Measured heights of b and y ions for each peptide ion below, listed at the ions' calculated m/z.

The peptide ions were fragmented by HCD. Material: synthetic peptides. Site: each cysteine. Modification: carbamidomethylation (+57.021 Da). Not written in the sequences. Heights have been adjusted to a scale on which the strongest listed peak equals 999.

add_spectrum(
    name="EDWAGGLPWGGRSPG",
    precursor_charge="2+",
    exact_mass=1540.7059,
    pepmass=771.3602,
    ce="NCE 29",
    masses=np.array([173.092,245.077,407.204,416.225,431.156,473.247,502.193,530.268,616.236,649.325,716.347,729.320,813.400,926.484,983.506,1040.527,1111.564,1369.628]),
    heights=np.array([60,40,50,10,80,30,40,130,70,20,40,70,999,40,80,280,120,20]),
    ion=["y2","b2","y8++","y4","b3","y5","b4","y6","b6","y13++","y7","b7","y8","y9","y10","y11","y12","b13"]
)

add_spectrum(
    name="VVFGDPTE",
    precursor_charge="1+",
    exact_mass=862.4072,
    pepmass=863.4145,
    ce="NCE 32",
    masses=np.array([148.060,199.144,249.108,346.161,403.234,461.188,518.261,665.278,716.361]),
    heights=np.array([10,260,220,999,20,110,50,100,10]),
    ion=["y1","b2","y2","y3","b4","y4","b5","y6","b7"]
)

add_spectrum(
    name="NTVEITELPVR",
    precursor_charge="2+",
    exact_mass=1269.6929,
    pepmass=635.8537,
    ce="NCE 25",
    masses=np.array([175.119,216.098,315.166,371.240,414.253,444.209,484.324,528.308,557.293,613.367,658.341,714.414,787.383,827.499,900.467,956.541,1055.609]),
    heights=np.array([40,500,240,320,20,360,240,50,80,250,30,769,20,559,20,999,440]),
    ion=["y1","b2","b3","y3","y7++","b4","y4","y9++","b5","y5","b6","y6","b7","y7","b8","y8","y9"]
)

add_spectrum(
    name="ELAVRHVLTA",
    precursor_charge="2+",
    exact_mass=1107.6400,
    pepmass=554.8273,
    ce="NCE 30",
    masses=np.array([191.103,243.134,304.187,314.171,353.703,403.238,433.764,459.780,490.306,510.303,569.341,696.415,706.399,795.484,805.468,866.521,918.552]),
    heights=np.array([609,220,100,110,280,999,80,729,140,310,70,150,529,120,460,430,310]),
    ion=["y2","b2","y3","b3","b6++","b7++","y8++","b8++","y9++","b9++","b5","y6","b6","y7","b7","y8","b8"]
)

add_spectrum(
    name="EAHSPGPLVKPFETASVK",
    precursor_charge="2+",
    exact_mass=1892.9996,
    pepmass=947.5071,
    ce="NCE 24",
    masses=np.array([246.181,333.213,338.146,404.250,425.178,505.298,579.252,686.895,735.422,778.938,781.409,789.389,824.920,847.467,874.454,878.462,882.986,888.457,1006.557,1016.552,1105.625,1315.762,1372.783,1389.716,1469.836,1556.868,1561.801]),
    heights=np.array([46,93,372,46,999,93,93,23,349,349,46,46,139,511,256,279,163,186,163,116,46,93,70,46,953,163,23]),
    ion=["y2","y3","b3","y4","b4","y5","b6","y13++","y14++","y15++","y7","b8","b16++","y16++","b17++","y8","y17++","b9","y9","b10","y10","y12","y13","b13","y14","y15","b15"]
)

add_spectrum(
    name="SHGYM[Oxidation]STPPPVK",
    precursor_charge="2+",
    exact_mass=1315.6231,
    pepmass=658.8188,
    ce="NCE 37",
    masses=np.array([147.113,225.098,246.181,282.120,340.129,343.234,390.653,439.179,440.287,445.183,487.705,537.340,592.218,615.303,638.387,679.250,725.419,780.298,872.455,1035.518,1092.539]),
    heights=np.array([180,999,50,290,10,270,30,40,549,100,20,879,100,40,40,20,30,110,20,20,110]),
    ion=["y1","b2","y2","b3","b6++","y3","b7++","b8++","y4","b4","b9++","y5","b5","y11++","y6","b6","y7","b7","y8","y9","y10"]
)

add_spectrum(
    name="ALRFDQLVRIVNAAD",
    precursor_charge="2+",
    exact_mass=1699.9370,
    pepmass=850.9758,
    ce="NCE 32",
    masses=np.array([185.128,205.082,341.230,390.162,472.272,488.298,489.230,550.322,603.325,656.398,713.420,731.383,748.938,758.416,758.915,784.457,844.468,857.484,943.536,970.568,1098.627,1099.637,1213.654,1360.722]),
    heights=np.array([110,50,200,50,40,50,40,180,999,60,140,50,180,120,60,579,100,80,120,70,649,170,120,190]),
    ion=["b2","y2","b3","y4","b8++","b4","y5","b9++","b5","b11++","b12++","b6","b13++","y7","y13++","b14++","b7","y8","b8","y9","y10","b9","y11","y12"]
)

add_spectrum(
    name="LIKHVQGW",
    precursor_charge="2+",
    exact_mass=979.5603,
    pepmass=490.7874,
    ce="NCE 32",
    masses=np.array([205.097,227.175,262.119,360.232,377.703,388.742,390.177,434.245,489.246,492.329,591.398,626.305,719.456,754.399,776.478,867.484]),
    heights=np.array([549,140,559,40,40,50,120,240,40,130,260,290,180,999,100,230]),
    ion=["y1","b2","y2","b6++","y6++","b7++","y3","y7++","y4","b4","b5","y5","b6","y6","b7","y7"]
)

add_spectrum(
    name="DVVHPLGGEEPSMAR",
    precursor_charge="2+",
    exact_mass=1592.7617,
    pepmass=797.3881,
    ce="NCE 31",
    masses=np.array([175.119,215.103,314.171,451.230,548.283,561.281,572.277,640.806,661.367,690.324,739.875,876.388,933.409,1033.495,1046.494,1143.546,1280.605]),
    heights=np.array([30,80,20,220,20,120,80,100,20,50,10,40,170,20,110,999,60]),
    ion=["y1","b2","b3","b4","b5","y5","y11++","y12++","b6","y6","y14++","y8","y9","b10","y10","y11","y12"]
)

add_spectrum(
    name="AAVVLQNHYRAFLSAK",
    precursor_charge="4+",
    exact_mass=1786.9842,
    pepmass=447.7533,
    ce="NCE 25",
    masses=np.array([143.081,147.113,242.150,305.182,445.570,478.272,483.265,516.288,546.801,549.311,565.334,572.990,603.823,667.852,724.394,773.928]),
    heights=np.array([210,40,80,20,30,50,440,649,40,500,10,110,130,350,999,300]),
    ion=["b2","y1","b3","y3","y11+++","y8++","y12+++","y13+++","y9++","y14+++","y5","y15+++","y10++","y11++","y12++","y13++"]
)